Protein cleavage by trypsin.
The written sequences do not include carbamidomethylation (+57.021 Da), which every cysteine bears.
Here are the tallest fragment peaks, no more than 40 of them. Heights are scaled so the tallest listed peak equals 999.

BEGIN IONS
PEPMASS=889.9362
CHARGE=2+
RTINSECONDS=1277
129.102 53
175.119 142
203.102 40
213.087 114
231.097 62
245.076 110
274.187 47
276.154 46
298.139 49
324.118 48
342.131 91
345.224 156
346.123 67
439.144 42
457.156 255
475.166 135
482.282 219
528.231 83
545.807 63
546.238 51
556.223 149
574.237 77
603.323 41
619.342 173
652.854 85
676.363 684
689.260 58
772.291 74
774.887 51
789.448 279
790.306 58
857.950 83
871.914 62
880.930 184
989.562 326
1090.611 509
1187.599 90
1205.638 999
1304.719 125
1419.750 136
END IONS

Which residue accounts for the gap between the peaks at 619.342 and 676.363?
The gap is 57.021, which matches glycine (G), residue mass 57.021.

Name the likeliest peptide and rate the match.
ETEDVDTVTIGHHAVR, 0.99

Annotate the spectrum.
- 175.119: y1
- 203.102: a2
- 213.087: b2-H2O
- 231.097: b2
- 245.076: internal ED
- 274.187: y2
- 342.131: b3-H2O
- 345.224: y3
- 346.123: internal TED
- 457.156: b4-H2O
- 475.166: b4
- 482.282: y4
- 545.807: y10^2
- 546.238: a5
- 556.223: b5-H2O
- 574.237: b5
- 603.323: y11^2
- 619.342: y5
- 652.854: y12^2
- 676.363: y6
- 689.260: b6
- 772.291: b7-H2O
- 774.887: y14^2
- 789.448: y7
- 790.306: b7
- 880.930: precursor-H2O^2
- 989.562: y9
- 1090.611: y10
- 1205.638: y11